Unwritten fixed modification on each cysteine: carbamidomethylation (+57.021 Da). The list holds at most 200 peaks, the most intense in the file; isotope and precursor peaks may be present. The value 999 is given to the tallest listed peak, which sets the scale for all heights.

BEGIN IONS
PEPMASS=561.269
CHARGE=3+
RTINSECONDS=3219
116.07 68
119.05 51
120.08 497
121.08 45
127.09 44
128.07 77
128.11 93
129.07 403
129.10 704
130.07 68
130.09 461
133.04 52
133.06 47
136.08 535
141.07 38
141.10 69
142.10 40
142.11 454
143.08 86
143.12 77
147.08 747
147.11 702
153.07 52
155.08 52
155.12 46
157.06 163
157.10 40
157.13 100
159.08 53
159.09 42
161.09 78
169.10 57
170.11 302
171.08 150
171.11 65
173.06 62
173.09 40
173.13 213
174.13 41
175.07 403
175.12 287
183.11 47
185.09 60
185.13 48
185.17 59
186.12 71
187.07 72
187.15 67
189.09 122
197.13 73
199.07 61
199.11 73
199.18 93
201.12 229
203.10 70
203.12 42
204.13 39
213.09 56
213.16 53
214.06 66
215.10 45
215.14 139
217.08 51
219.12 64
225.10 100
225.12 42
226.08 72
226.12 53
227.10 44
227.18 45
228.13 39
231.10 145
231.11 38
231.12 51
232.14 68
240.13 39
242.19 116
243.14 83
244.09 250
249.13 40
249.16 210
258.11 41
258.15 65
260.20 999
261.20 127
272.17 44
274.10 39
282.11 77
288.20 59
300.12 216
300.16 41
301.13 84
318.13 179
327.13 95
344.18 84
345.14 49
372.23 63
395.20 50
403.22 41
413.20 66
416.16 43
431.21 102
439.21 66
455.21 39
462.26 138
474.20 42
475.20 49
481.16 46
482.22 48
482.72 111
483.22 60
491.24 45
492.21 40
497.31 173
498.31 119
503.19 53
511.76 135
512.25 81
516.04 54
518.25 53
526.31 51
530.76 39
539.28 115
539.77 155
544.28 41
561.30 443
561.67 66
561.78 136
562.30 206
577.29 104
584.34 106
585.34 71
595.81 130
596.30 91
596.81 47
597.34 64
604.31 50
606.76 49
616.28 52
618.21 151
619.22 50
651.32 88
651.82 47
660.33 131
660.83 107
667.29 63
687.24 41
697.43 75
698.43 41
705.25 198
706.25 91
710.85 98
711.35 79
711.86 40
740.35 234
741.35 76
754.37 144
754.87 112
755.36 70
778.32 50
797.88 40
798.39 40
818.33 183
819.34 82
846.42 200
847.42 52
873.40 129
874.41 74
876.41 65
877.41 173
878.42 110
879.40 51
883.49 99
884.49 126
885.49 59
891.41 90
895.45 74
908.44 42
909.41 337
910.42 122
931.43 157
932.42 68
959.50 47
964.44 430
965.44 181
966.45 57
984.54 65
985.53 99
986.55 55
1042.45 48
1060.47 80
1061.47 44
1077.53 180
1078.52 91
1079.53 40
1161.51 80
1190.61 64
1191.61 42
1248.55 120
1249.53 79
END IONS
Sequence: SSSTELLSHYDSDIK
Confidence in the match: 99%
Molecular formula: C71H112N18O29 | Calculated monoisotopic mass: 1680.7843 Da | Backbone bonds with an ion: 13 of 14 | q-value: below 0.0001 | Source protein: Rho GTPase-activating protein 15 (ARHGAP15, Q53QZ3) | Species: Homo sapiens
Assigned peaks:
129.10 → y1-H2O
130.09 → y1-NH3
136.08 → imm Y
147.08 → a2
147.11 → y1
157.06 → b2-H2O
175.07 → b2
242.19 → y2-H2O
244.09 → b3-H2O
260.20 → y2
261.20 → y2 M+1
300.12 → int. STE-H2O
318.13 → int. STE
344.18 → int. TEL
345.14 → b4-H2O
416.16 → int. HYD
431.21 → int. STEL
439.21 → y7^2+
462.26 → y4
481.16 → int. YDSD
482.72 → y8^2+
483.22 → y8^2+ M+1
503.19 → int. SHYD
530.76 → y9-NH3^2+
577.29 → y5
595.81 → y10^2+
596.30 → y10^2+ M+1
596.81 → y10^2+ M+2
651.32 → y11-H2O^2+
651.82 → y11-H2O^2+ M+1
660.33 → y11^2+
660.83 → y11^2+ M+1
710.85 → y12^2+
711.35 → y12^2+ M+1
711.86 → y12^2+ M+2
740.35 → y6
741.35 → y6 M+1
754.37 → y13^2+
754.87 → y13^2+ M+1
755.36 → y13^2+ M+2
797.88 → y14^2+
877.41 → y7
878.42 → y7 M+1
964.44 → y8
965.44 → y8 M+1
966.45 → y8 M+2
1077.53 → y9
1190.61 → y10
1191.61 → y10 M+1

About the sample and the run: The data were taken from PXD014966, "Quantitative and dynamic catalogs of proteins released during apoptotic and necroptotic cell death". Species: Homo sapiens. For digestion, trypsin was used. Ion dissociation was performed by HCD.